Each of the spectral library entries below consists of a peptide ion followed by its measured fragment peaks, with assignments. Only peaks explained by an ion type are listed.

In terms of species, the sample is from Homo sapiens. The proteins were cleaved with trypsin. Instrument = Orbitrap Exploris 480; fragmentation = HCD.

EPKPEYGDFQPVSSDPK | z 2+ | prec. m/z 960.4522
MZ=129.103|INT=100 y1-H2O
MZ=136.076|INT=10 immonium Y
MZ=147.113|INT=15 y1
MZ=199.108|INT=17 a2
MZ=226.155|INT=19 y2-H2O
MZ=227.103|INT=10 b2
MZ=244.166|INT=84 y2
MZ=337.188|INT=11 b3-H2O
MZ=371.193|INT=9 internal-PVSS
MZ=486.220|INT=17 internal-PVSSD
MZ=533.257|INT=12 y5
MZ=726.345|INT=9 b6-H2O
MZ=729.379|INT=37 y7
MZ=847.407|INT=9 y15 2+
MZ=951.454|INT=31 parent-H2O 2+
MZ=1176.547|INT=15 y11
MZ=1450.656|INT=10 y13-H2O
MZ=1565.713|INT=40 y14
MZ=1658.732|INT=23 b15-H2O
MZ=1676.738|INT=11 b15
Conf.: 99%